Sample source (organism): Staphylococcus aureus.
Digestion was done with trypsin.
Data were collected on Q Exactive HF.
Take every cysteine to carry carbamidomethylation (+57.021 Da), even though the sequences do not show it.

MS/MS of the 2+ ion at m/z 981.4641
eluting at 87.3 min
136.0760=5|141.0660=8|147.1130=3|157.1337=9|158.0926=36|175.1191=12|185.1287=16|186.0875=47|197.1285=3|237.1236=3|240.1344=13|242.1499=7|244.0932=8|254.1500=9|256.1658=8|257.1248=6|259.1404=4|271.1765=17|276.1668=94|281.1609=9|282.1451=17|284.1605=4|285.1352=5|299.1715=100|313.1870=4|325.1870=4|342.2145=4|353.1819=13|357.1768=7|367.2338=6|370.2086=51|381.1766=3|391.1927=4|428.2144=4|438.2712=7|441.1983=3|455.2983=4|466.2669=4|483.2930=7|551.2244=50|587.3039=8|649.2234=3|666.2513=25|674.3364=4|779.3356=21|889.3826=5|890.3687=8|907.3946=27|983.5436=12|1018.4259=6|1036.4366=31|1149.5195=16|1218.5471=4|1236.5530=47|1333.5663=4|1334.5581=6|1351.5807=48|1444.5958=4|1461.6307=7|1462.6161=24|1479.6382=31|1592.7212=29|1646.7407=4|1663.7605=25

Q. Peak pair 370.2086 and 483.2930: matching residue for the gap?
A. Observed 113.0844, residue mass 113.0841, matched to leucine or isoleucine (L/I).

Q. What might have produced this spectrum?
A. NALALQDSLEQLDCDTR, confident, 99%

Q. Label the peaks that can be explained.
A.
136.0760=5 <?>|141.0660=8 <?>|147.1130=3 <?>|157.1337=9 <internal AL-CO>|158.0926=36 <a2>|175.1191=12 <y1>|185.1287=16 <internal AL>|186.0875=47 <b2>|197.1285=3 <?>|237.1236=3 <?>|240.1344=13 <?>|242.1499=7 <internal LQ>|244.0932=8 <internal QD>|254.1500=9 <?>|256.1658=8 <internal ALA>|257.1248=6 <?>|259.1404=4 <y2-NH3>|271.1765=17 <a3>|276.1668=94 <y2>|281.1609=9 <b3-H2O>|282.1451=17 <b3-NH3>|284.1605=4 <?>|285.1352=5 <?>|299.1715=100 <b3>|313.1870=4 <internal ALQ>|325.1870=4 <?>|342.2145=4 <a4>|353.1819=13 <b4-NH3>|357.1768=7 <internal LQD>|367.2338=6 <?>|370.2086=51 <b4>|381.1766=3 <?>|391.1927=4 <y3>|428.2144=4 <internal ALQD>|438.2712=7 <?>|441.1983=3 <?>|455.2983=4 <a5>|466.2669=4 <b5-NH3>|483.2930=7 <b5>|551.2244=50 <y4>|587.3039=8 <?>|649.2234=3 <y5-NH3>|666.2513=25 <y5>|674.3364=4 <?>|779.3356=21 <y6>|889.3826=5 <y7-H2O>|890.3687=8 <y7-NH3>|907.3946=27 <y7>|983.5436=12 <?>|1018.4259=6 <y8-H2O>|1036.4366=31 <y8>|1149.5195=16 <y9>|1218.5471=4 <y10-H2O>|1236.5530=47 <y10>|1333.5663=4 <y11-H2O>|1334.5581=6 <y11-NH3>|1351.5807=48 <y11>|1444.5958=4 <?>|1461.6307=7 <y12-H2O>|1462.6161=24 <y12-NH3>|1479.6382=31 <y12>|1592.7212=29 <y13>|1646.7407=4 <y14-NH3>|1663.7605=25 <y14>

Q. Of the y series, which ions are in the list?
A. y1, y2, y3, y4, y5, y6, y7, y8, y9, y10, y11, y12, y13 and y14.